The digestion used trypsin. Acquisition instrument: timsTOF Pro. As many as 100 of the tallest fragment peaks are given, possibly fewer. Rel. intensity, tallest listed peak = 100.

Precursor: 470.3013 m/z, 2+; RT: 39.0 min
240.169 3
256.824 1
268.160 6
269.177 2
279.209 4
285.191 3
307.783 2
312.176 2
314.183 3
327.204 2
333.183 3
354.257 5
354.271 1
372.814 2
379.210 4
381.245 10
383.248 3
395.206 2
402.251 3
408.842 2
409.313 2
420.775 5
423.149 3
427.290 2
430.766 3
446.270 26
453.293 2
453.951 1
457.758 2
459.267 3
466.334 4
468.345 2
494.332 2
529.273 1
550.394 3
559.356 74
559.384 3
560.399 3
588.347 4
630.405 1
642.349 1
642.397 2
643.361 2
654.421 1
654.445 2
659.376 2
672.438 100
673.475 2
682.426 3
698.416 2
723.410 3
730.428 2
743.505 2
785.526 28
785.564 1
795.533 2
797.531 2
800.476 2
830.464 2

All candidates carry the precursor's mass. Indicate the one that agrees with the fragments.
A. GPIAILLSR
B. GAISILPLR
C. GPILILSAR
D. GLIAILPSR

Answer: C (GPILILSAR). Count the b and y ions that match: 2 for A, 0 for B, 7 for C and 0 for D.

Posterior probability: 99%
Annotation:
- a3, 240.169
- y3, 333.183
- b4, 381.245
- internal LILS, 427.290
- y4, 446.270
- a5, 466.334
- b5, 494.332
- internal PILIL, 550.394
- y5, 559.356
- y6-H2O, 654.421
- y6, 672.438
- y7, 785.526